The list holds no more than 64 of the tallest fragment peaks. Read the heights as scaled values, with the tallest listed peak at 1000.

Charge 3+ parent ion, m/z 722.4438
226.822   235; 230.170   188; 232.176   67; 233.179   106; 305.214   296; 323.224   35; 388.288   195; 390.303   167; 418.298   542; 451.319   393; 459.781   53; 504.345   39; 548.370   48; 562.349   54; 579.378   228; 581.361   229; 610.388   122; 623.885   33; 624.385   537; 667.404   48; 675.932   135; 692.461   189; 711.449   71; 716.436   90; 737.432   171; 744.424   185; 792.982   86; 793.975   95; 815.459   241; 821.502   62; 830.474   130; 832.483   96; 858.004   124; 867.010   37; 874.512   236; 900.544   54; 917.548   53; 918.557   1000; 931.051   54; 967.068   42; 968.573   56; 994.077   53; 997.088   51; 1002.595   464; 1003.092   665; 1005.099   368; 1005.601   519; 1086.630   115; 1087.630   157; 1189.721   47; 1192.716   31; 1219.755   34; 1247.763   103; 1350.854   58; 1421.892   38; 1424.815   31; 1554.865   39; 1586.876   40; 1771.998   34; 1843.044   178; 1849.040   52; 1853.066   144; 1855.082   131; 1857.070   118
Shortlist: {"(+304.21)-IYYAK(+304.21)PELQK(+304.21)": "50%", "(+304.21)-IYYAK(+304.21)PEIQK(+304.21)": "50%"}
The I/L forms fit the peaks equally well.
Neutral mass: 2164.310 Da
Marked peaks for the leading candidate: 451.319: y1; 579.378: y2; 692.461: y3; 821.502: y4; 918.557: y5; 459.781: y5²⁺; 1350.854: y6; 675.932: y6²⁺; 1421.892: y7; 711.449: y7²⁺; 792.982: y8²⁺; 874.512: y9²⁺; 418.298: b1; 581.361: b2; 744.424: b3; 815.459: b4; 1247.763: b5; 624.385: b5²⁺; 737.432: b7²⁺; 793.975: b8²⁺; 858.004: b9²⁺; 562.349: y2-NH3; 900.544: y5-H2O; 390.303: a1; 716.436: precursor-H2O³⁺; 504.345: int(AK(+304.21)); 667.404: int(YAK(+304.21)); 830.474: int(YYAK(+304.21)); 305.214: whole tag

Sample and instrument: The analysed material came from Bdellovibrio bacteriovorus HD100. Sample conditions: strain: HD100 and K-12 MG1655; material: cell pellet; genotype: wild type; medium: Ca/HEPES buffer. Digestion protease: trypsin. These spectra were measured on Orbitrap Fusion Lumos.